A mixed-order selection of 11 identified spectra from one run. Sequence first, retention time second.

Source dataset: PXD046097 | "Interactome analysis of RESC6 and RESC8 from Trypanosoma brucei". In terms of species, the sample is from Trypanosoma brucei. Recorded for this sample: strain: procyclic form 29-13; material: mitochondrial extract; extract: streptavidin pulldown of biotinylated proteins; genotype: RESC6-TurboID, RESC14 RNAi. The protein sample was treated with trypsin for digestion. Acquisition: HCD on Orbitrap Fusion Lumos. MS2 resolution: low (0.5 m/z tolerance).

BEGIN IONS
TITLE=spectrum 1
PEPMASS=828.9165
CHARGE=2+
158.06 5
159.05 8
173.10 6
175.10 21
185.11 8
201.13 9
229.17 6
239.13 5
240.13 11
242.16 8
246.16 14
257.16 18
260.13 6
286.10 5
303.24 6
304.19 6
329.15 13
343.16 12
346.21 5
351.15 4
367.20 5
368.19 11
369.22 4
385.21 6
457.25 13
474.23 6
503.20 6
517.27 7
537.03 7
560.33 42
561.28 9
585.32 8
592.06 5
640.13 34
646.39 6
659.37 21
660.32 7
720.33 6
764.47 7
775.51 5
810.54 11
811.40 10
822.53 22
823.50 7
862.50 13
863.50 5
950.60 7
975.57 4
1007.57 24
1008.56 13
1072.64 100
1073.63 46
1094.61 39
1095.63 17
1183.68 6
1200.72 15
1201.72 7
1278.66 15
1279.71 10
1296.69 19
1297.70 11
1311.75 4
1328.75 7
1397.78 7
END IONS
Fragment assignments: y_1 +R = 175.10; y_2 +Q = 303.24; y_4 +TI = 517.27; y_5 +E = 646.39; y_6 +E = 775.51; y_7 +S = 862.50; y_8 +L = 975.57; y_9 +P = 1072.64; y_9^2 = 537.03; y_10 +Q = 1200.72; y_11 +Q = 1328.75; b_2 +AE = 201.13; b_3 +Q = 329.15; b_4 +Q = 457.25; b_5 +Q = 585.32; y_1-NH3 = 158.06; y_2-NH3 = 286.10; y_10-NH3 = 1183.68; y_11-NH3 = 1311.75; a_2 = 173.10; y_7 iso1 = 863.50; y_9 iso1 = 1073.63; y_10 iso1 = 1201.72
Likeliest peptide: AEQQQPLSEETIQR
How sure: high, 99%
Lower-ranked matches: none in contention
Elution time: 32.4 minutes

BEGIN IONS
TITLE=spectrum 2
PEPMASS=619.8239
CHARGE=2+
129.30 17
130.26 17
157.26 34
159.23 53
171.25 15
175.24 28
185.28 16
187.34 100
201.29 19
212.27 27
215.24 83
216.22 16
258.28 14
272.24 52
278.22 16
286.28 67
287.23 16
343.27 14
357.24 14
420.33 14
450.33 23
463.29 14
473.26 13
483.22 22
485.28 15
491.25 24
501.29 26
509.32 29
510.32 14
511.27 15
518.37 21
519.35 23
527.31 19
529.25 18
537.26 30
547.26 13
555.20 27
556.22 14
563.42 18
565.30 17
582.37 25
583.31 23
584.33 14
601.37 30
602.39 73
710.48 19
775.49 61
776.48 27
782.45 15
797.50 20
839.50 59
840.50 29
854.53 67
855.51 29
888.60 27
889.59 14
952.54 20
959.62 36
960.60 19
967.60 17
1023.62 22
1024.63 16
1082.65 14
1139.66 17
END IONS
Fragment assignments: y_1 +R = 175.24; y_4 +STS = 450.33; y_5 +I = 563.42; y_6 +F = 710.48; y_7 +S = 797.50; y_8 +G = 854.53; y_9 +L = 967.60; y_10 +D = 1082.65; y_11 +G = 1139.66; b_2 +VG = 157.26; b_3 +D = 272.24; b_6 +LGS = 529.25; b_6-H2O = 511.27; b_10-H2O = 959.62; a_2 = 129.30; a_4 = 357.24; y_8 iso1 = 855.51; b_10-H2O iso1 = 960.60
Likeliest peptide: VGDLGSFISTSR
How sure: high, 99%
Lower-ranked matches: none in contention
Elution time: 49.7 minutes

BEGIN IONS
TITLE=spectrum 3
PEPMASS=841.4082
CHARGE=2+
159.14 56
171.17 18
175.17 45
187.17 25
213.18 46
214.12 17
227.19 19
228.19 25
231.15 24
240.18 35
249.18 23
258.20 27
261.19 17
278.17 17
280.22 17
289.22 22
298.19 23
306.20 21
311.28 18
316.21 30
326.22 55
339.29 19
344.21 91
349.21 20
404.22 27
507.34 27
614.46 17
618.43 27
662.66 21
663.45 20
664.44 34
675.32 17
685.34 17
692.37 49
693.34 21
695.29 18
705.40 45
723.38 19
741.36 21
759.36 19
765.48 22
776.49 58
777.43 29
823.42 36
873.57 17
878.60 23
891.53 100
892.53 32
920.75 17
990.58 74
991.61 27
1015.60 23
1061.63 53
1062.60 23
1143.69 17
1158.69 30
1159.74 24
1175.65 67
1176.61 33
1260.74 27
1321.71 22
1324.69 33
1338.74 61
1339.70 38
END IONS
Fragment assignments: y_1 +R = 175.17; y_3 +ND = 404.22; y_5 +TL = 618.43; y_6 +S = 705.40; y_7 +A = 776.49; y_8 +D = 891.53; y_9 +V = 990.58; y_10 +A = 1061.63; y_11 +N = 1175.65; y_12 +Y = 1338.74; b_2 +[+42.0106]-ST = 231.15; b_3 +I = 344.21; b_4 +Y = 507.34; b_6 +NA = 692.37; y_12-NH3 = 1321.71; b_2-H2O = 213.18; b_3-H2O = 326.22; b_6-NH3 = 675.32; b_12-H2O = 1260.74; a_3 = 316.21; a_6 = 664.44; b_6 iso1 = 693.34; y_7 iso1 = 777.43; y_8 iso1 = 892.53; y_9 iso1 = 991.61; y_10 iso1 = 1062.60; y_11 iso1 = 1176.61; y_12 iso1 = 1339.70
Likeliest peptide: [+42.0106]-STIYNAVDASTLNDR
How sure: high, 99%
Lower-ranked matches: none in contention
Elution time: 55.8 minutes

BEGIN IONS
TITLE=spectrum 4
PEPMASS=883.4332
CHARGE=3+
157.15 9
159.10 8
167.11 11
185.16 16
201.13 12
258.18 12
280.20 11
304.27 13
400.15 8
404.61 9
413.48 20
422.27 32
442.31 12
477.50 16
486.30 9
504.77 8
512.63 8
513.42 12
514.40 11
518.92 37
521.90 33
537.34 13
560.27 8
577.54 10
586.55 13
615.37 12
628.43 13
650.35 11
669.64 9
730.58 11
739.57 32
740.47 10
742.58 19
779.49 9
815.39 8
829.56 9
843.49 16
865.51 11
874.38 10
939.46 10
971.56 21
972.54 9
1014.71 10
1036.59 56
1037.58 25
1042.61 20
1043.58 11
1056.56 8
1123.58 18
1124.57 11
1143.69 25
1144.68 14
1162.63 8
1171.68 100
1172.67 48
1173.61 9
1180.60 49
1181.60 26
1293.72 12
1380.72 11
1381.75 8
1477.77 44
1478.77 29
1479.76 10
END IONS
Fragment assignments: y_3 +FQK = 422.27; y_4 +D = 537.34; y_5 +L = 650.35; y_6 +E = 779.49; y_7 +C[+57.0215] = 939.46; y_8 +P = 1036.59; y_8^2 = 518.92; y_9 +S = 1123.58; y_10 +G = 1180.60; y_11 +L = 1293.72; y_12 +S = 1380.72; y_13 +P = 1477.77; y_13^2 = 739.57; b_2 +RF = 304.27; b_3^2 +P = 201.13; b_5 +LN = 628.43; b_6 +N = 742.58; b_7 +T = 843.49; b_8 +Q = 971.56; b_9 +A = 1042.61; b_9^2 = 521.90; b_10 +E = 1171.68; b_10^2 = 586.55; b_19^2 = 1056.56; y_10-H2O = 1162.63; y_13-H2O^2 = 730.58; b_12-H2O^2 = 669.64; a_7 = 815.39; a_10 = 1143.69; b_8^2 or a_4 = 486.30; b_8 iso1 = 972.54; y_8 iso1 = 1037.58; b_9 iso1 = 1043.58; b_10 iso1 = 1172.67; y_10 iso1 = 1181.60; y_12 iso1 = 1381.75; y_13 iso1 = 1478.77
Likeliest peptide: RFPLNNTQAEPSLGSPC[+57.0215]ELDFQK
How sure: high, 99%
Lower-ranked matches: none in contention
Elution time: 50.3 minutes

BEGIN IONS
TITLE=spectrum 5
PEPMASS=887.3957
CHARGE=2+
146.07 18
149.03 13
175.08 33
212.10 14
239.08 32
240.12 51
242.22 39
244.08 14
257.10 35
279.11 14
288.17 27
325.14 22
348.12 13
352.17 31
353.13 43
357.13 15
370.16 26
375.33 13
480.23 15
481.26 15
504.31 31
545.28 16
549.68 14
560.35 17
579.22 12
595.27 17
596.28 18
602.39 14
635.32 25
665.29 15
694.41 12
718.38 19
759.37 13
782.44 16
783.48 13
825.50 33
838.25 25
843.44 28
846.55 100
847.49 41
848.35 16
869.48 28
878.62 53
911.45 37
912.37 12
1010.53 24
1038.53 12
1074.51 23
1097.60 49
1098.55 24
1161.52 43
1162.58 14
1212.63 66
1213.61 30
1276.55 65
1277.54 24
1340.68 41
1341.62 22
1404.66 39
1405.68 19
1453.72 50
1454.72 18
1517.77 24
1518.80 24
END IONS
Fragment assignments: y_1 +R = 175.08; y_2 +L = 288.17; y_4 +SE = 504.31; y_5 +M = 635.32; y_6 +M[+15.9949] = 782.44; y_7 +E = 911.45; y_8 +Y = 1074.51; y_9 +S = 1161.52; y_10 +D = 1276.55; y_11 +Q = 1404.66; y_12 +L = 1517.77; y_12^2 = 759.37; b_2 +QQ = 257.10; b_3 +L = 370.16; b_2-H2O = 239.08; b_2-NH3 = 240.12; b_3-H2O = 352.17; b_3-NH3 = 353.13; b_4-H2O = 480.23; b_5-H2O = 595.27; b_5-NH3 = 596.28; parent-H2O^2 = 878.62; y_7 iso1 = 912.37; y_9 iso1 = 1162.58; y_10 iso1 = 1277.54; y_11 iso1 = 1405.68; y_12 iso1 = 1518.80
Likeliest peptide: QQLQDSYEM[+15.9949]MSELR
How sure: fairly high, 85%
Lower-ranked matches: QQLQDSYEMM[+15.9949]SELR [very low, 10%]
These differ only in where the modification sits.
Elution time: 45.6 minutes

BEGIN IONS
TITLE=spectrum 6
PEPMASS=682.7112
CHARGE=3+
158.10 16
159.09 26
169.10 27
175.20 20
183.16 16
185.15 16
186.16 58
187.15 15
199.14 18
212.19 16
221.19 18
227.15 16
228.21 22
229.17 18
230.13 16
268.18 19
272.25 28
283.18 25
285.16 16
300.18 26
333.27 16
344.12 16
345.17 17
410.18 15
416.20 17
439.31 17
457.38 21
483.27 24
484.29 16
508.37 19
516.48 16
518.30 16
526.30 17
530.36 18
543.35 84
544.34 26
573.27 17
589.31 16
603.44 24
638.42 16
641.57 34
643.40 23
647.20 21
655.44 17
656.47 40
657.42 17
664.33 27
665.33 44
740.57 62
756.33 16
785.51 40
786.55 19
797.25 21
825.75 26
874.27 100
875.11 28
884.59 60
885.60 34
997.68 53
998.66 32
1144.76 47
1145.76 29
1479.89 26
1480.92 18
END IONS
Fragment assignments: y_1 +R = 175.20; y_3 +GL = 345.17; y_5 +PT = 543.35; y_6 +L = 656.47; y_7 +E = 785.51; y_8 +V = 884.59; y_9 +I = 997.68; y_10 +F = 1144.76; y_11^2 +H = 641.57; y_13 +PT = 1479.89; y_13^2 = 740.57; y_14^2 +L = 797.25; y_15^2 +G = 825.75; y_16^2 +P = 874.27; b_2 +AN = 186.16; b_3 +N = 300.18; b_7 = 664.33; y_5-NH3 = 526.30; y_6-H2O = 638.42; b_2-NH3 = 169.10; b_3-NH3 = 283.18; b_10-H2O^2 = 516.48; a_2 or y_1-NH3 = 158.10; y_5^2 or a_3 = 272.25; y_5 iso1 = 544.34; y_6 iso1 = 657.42; y_7 iso1 = 786.55; y_8 iso1 = 885.60; y_9 iso1 = 998.66; y_10 iso1 = 1145.76; y_13 iso1 = 1480.92
Likeliest peptide: ANNPGLPTHFIVELPTGLR
How sure: high, 99%
Lower-ranked matches: none in contention
Elution time: 63.2 minutes

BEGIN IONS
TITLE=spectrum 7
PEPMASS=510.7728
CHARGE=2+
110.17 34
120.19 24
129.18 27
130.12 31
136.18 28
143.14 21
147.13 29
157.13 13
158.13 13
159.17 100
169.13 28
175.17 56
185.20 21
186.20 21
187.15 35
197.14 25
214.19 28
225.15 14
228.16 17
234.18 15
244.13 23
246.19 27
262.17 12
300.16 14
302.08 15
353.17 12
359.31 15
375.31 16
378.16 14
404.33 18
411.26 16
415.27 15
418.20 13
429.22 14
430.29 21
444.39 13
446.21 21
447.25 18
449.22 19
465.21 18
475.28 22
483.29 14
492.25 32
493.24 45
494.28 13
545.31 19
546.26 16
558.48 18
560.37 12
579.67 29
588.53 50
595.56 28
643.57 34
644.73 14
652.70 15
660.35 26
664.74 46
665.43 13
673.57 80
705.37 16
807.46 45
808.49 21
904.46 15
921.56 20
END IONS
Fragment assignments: y_1 +K = 147.13; y_2 +V = 246.19; y_3 +L = 359.31; y_4 +A = 430.29; y_5 +D = 545.31; y_6 +D = 660.35; y_7 +F = 807.46; y_7^2 = 404.33; y_8 +N = 921.56; b_2 +VN = 214.19; y_1-NH3 = 130.12; y_2-H2O = 228.16; y_8-NH3 = 904.46; b_2-NH3 = 197.14; a_2 = 186.20; Imm-F = 120.19; y_7 iso1 = 808.49
Likeliest peptide: VNFDDALVK
How sure: high, 99%
Lower-ranked matches: none in contention
Elution time: 45.9 minutes

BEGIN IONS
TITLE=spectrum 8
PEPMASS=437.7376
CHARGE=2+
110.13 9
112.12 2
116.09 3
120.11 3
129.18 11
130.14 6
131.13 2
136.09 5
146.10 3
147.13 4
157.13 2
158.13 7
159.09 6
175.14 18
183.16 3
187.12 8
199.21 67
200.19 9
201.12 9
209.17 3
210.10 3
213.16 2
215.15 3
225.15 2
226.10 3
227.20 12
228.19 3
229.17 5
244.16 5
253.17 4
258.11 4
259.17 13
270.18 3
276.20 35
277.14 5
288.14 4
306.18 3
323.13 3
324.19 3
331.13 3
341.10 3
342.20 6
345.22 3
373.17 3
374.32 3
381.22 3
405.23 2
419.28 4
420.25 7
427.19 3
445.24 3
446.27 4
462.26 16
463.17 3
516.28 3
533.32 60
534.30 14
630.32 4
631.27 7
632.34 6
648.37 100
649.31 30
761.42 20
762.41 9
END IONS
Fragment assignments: y_1 +R = 175.14; y_2 +T = 276.20; y_3 +E = 405.23; y_4 +G = 462.26; y_5 +A = 533.32; y_6 +D = 648.37; y_7 +L = 761.42; b_2 +LL = 227.20; b_3 +D = 342.20; y_1-H2O = 157.13; y_1-NH3 = 158.13; y_2-NH3 = 259.17; y_4-NH3 = 445.24; y_5-NH3 = 516.28; y_6-H2O = 630.32; y_6-NH3 = 631.27; b_2-H2O = 209.17; a_2 = 199.21; y_4 iso1 = 463.17; y_5 iso1 = 534.30; y_6 iso1 = 649.31; y_7 iso1 = 762.41
Likeliest peptide: LLDAGETR
How sure: high, 99%
Lower-ranked matches: none in contention
Elution time: 26.6 minutes

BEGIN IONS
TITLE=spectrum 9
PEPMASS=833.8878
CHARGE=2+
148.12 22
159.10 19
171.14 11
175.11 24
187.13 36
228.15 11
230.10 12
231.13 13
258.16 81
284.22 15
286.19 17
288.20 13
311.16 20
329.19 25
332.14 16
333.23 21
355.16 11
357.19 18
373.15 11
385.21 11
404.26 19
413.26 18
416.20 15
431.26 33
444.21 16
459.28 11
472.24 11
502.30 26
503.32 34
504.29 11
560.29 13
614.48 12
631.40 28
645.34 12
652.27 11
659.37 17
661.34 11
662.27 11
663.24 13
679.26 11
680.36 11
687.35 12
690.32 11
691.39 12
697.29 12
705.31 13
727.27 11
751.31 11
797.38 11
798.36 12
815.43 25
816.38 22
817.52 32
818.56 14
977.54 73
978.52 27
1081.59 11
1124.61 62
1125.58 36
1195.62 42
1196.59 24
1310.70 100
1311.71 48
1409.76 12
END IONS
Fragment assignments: y_1 +R = 175.11; y_2 +L = 288.20; y_3 +Q = 416.20; y_4 +S = 503.32; y_5 +Q = 631.40; y_6 +W = 817.52; y_7 +C[+57.0215] = 977.54; y_8 +F = 1124.61; y_9 +A = 1195.62; y_10 +D = 1310.70; y_11 +V = 1409.76; y_11^2 = 705.31; y_13^2 +DA = 798.36; b_2 +AD = 187.13; b_3 +A = 258.16; b_4 +V = 357.19; b_5 +D = 472.24; b_7 +AF = 690.32; a_3 = 230.10; a_4 = 329.19; a_5 = 444.21; y_4 iso1 = 504.29; y_6 iso1 = 818.56; y_7 iso1 = 978.52; y_8 iso1 = 1125.58; y_9 iso1 = 1196.59; y_10 iso1 = 1311.71
Likeliest peptide: ADAVDAFC[+57.0215]WQSQLR
How sure: high, 99%
Lower-ranked matches: none in contention
Elution time: 55.4 minutes

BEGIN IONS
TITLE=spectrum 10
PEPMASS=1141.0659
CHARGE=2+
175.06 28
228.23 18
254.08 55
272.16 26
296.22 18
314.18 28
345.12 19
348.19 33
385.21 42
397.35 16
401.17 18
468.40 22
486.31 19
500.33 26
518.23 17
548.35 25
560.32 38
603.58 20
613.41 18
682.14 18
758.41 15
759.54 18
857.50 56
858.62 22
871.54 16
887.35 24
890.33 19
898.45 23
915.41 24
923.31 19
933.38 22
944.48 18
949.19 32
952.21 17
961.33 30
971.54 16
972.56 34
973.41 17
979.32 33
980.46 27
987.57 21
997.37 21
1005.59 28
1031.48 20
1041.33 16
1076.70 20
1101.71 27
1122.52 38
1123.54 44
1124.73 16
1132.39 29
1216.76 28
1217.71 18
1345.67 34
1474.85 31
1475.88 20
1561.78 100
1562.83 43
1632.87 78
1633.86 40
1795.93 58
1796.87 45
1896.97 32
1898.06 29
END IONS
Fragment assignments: y_4 = 560.32; y_7 +ALL = 857.50; y_8 +D = 972.56; y_9 +E = 1101.71; y_10 +D = 1216.76; y_11 +E = 1345.67; y_12 +E = 1474.85; y_13 +S = 1561.78; y_14 +A = 1632.87; y_15 +Y = 1795.93; y_15^2 = 898.45; y_16 +T = 1896.97; y_16^2 = 949.19; y_17^2 +L = 1005.59; b_3 +ATV = 272.16; b_4 +L = 385.21; b_5 +T = 486.31; b_3-H2O = 254.08; b_5-H2O = 468.40; parent-H2O^2 = 1132.39; y_7 iso1 = 858.62; y_8 iso1 = 973.41; y_10 iso1 = 1217.71; y_12 iso1 = 1475.88; y_13 iso1 = 1562.83; y_14 iso1 = 1633.86; y_15 iso1 = 1796.87; y_16 iso1 = 1898.06
Likeliest peptide: ATVLTYASEEDEDALLREQK
How sure: high, 99%
Lower-ranked matches: none in contention
Elution time: 49.1 minutes

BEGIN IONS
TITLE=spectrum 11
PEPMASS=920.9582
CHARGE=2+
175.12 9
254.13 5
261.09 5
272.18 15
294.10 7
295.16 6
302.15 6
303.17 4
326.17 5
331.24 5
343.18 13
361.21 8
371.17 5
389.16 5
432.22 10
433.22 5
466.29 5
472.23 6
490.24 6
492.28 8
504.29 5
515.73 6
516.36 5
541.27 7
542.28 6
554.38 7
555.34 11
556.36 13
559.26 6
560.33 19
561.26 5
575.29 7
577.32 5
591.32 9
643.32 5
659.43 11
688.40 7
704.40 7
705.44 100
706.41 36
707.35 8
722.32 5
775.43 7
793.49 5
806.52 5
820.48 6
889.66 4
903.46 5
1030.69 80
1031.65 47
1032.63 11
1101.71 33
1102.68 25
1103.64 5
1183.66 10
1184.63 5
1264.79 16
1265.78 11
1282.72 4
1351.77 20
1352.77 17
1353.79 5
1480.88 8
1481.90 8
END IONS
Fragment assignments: y_1 +R = 175.12; y_3 +YK = 466.29; y_6 +PAA = 705.44; y_7 +D = 820.48; y_9 +PI = 1030.69; y_10 +A = 1101.71; y_11 +Y = 1264.79; y_12 +S = 1351.77; y_13 +E = 1480.88; b_4 = 361.21; b_5 +E = 490.24; b_6 +S = 577.32; y_5-NH3 = 591.32; y_6-NH3 = 688.40; b_3-H2O = 272.18; b_4-H2O = 343.18; b_5-H2O = 472.23; b_6-H2O = 559.26; b_6-NH3 = 560.33; b_7-H2O = 722.32; b_8-H2O = 793.49; b_6-NH3 iso1 = 561.26; y_6 iso1 = 706.41; y_9 iso1 = 1031.65; y_10 iso1 = 1102.68; y_11 iso1 = 1265.78; y_12 iso1 = 1352.77; y_13 iso1 = 1481.90
Likeliest peptide: STTAESYAPIDPAAYKR
How sure: high, 99%
Lower-ranked matches: none in contention
Elution time: 39.5 minutes